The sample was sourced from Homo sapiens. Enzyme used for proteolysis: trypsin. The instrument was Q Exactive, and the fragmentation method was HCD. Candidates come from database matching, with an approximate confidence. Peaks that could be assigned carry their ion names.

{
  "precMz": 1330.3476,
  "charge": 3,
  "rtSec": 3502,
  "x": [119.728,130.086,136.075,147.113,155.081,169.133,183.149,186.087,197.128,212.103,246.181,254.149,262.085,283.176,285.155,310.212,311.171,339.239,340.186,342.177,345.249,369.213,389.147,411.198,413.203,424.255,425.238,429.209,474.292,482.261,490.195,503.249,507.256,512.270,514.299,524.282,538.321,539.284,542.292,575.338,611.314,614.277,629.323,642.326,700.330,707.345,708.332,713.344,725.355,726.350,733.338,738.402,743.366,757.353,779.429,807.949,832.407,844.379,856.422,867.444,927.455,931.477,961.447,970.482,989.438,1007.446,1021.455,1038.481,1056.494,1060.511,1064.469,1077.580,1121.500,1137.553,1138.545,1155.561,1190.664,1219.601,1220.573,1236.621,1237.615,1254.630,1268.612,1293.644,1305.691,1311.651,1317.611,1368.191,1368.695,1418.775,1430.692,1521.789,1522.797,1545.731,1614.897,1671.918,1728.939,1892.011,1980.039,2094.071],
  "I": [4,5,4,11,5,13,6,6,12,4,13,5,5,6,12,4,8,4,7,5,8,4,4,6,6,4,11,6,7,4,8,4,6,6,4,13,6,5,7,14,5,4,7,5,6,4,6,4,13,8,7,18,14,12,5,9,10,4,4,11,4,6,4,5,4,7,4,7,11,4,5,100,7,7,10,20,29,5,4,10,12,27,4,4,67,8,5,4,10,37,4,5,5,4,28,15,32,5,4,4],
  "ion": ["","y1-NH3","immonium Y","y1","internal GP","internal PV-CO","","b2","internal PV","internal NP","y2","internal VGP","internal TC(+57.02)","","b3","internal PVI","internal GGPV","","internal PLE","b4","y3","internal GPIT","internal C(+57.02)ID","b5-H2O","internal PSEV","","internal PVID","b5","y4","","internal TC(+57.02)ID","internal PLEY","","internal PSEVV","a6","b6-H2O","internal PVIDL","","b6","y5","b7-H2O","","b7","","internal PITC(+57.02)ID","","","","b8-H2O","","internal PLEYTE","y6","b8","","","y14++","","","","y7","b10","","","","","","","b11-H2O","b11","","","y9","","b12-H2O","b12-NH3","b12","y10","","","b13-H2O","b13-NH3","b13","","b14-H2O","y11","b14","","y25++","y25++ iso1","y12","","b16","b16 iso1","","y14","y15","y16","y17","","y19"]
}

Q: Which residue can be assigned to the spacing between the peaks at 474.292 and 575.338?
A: Gap: 101.046 | Match: threonine (T) | Residue mass: 101.048

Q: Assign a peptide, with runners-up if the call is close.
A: NAVGSISNPSEVVGPITC(+57.02)IDSYGGPVIDLPLEYTEVVK (confidence 90%)

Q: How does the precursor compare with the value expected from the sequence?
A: The theoretical m/z is 1330.3415, which gives an error of +4.6 ppm.

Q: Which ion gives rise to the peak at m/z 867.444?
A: Ion: y7. m/z: 867.444. Corresponds to the last 7 residues (EYTEVVK), charge 1+.

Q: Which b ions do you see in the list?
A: b2, b3, b4, b5, b6, b7, b8, b10, b11, b12, b13, b14 and b16.

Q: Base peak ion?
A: The peak at m/z 1077.580 is assigned to y9, which represents the last 9 residues (PLEYTEVVK), charge 1+.